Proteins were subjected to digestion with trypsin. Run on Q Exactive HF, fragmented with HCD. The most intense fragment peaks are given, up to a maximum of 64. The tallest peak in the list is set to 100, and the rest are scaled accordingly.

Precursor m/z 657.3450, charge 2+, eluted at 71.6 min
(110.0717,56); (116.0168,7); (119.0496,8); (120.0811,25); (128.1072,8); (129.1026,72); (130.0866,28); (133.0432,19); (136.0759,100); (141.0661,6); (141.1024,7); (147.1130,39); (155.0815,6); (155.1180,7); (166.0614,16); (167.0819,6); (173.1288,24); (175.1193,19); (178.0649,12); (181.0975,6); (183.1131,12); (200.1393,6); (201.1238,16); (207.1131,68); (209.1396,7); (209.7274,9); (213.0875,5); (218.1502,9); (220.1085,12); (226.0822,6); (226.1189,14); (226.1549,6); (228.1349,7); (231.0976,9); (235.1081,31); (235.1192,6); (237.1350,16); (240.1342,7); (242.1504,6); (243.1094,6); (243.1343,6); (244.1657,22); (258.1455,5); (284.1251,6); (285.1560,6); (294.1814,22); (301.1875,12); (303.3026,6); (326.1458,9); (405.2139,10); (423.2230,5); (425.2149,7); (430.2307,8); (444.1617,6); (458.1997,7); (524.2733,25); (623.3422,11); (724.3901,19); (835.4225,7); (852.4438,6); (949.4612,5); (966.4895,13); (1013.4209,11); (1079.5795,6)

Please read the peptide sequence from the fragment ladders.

With a charge of 2+, the precursor at m/z 657.3450 amounts to 1312.675 Da as a neutral molecule.

y ladder as read from the C-terminus, with water plus a proton (19.018) as the base:
y1 147.1130: +128.0952 = K
y2 294.1814: +147.0684 = F
y3 423.2230: +129.0416 = E
y4 524.2733: +101.0503 = T
y5 623.3422: +99.0689 = V
y6 724.3901: +101.0479 = T
y7 852.4438: +128.0537 = Q
y8 966.4895: +114.0457 = N
y9 1079.5795: +113.0900 = L/I
Taking the last y ion from MH+ leaves 234.10 = a gap (could be A + Y, or F + S, or H + P, in either order)

Sequence with mass gaps: [234.10]LNQTVTEFK. Each L may be isoleucine.

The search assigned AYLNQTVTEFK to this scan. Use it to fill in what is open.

AY accounts for the 234.10 gap (calc. 234.100).
Calculated mass 1312.666 Da; observed 1312.675 Da.

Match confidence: almost certain
Ions assigned: Y immonium at 136.08 | y1-18 at 129.10 | a2 at 207.11 | y1 at 147.11 | b2 at 235.11 | y1-17 at 130.09 | y4 at 524.27 | F immonium at 120.08 | internal-TV-28 at 173.13 | y2 at 294.18 | y6 at 724.39 | internal-TV at 201.12 | y8 at 966.49 | internal-TV-18 at 183.11 | y5 at 623.34 | y3-18 at 405.21 | internal-TE at 231.10 | internal-QTVT at 430.23 | y7-17 at 835.42 | internal-LN at 228.13 | internal-LN-28 at 200.14 | y7 at 852.44 | internal-NQ at 243.11 | y9 at 1079.58 | internal-TE-18 at 213.09 | y8-17 at 949.46 | y3 at 423.22